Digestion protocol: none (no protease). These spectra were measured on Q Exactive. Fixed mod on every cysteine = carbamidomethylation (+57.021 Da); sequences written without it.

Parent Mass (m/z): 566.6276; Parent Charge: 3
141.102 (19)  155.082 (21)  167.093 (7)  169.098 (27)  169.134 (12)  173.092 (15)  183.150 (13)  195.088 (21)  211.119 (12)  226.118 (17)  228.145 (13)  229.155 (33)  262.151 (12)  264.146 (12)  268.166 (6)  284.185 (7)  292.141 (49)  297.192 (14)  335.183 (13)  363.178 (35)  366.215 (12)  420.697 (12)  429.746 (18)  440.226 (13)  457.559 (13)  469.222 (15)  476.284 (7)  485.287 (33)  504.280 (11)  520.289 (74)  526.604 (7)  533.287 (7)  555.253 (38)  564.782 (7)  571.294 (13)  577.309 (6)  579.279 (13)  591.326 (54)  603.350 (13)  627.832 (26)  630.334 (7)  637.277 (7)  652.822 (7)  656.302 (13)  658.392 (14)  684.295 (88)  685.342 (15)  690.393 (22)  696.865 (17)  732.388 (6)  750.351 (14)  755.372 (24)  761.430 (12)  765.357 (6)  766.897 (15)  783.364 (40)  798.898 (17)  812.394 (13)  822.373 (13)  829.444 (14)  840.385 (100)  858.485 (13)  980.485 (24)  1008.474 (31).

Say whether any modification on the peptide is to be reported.
None.

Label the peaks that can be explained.
229.155 [y2], 366.215 [y3], 520.289 [y5], 591.326 [y6], 690.393 [y7], 761.430 [y8], 858.485 [y9], 429.746 [y9^2], 228.145 [b2], 440.226 [b4], 555.253 [b5], 684.295 [b6], 783.364 [b7], 840.385 [b8], 420.697 [b8^2], 469.222 [b9^2], 1008.474 [b10], 211.119 [b2-17], 765.357 [b7-18], 822.373 [b8-18], 656.302 [a6], 755.372 [a7], 812.394 [a8], 980.485 [a10], 141.102 [PA-28 internal], 155.082 [GP internal], 167.093 [GH-28 internal], 169.098 [PA internal], 195.088 [GH internal], 226.118 [GPA internal], 268.166 [PAV internal], 292.141 [PGH internal], 363.178 [APGH internal]

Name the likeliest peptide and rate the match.
ARPDDEVGPAVAPGHPL (very high)

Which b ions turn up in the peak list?
b2, b4, b5, b6, b7, b8, b9 and b10.

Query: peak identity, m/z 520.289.
The annotation at m/z 520.289 is y5, which stands for the last 5 residues (PGHPL), charge 1+.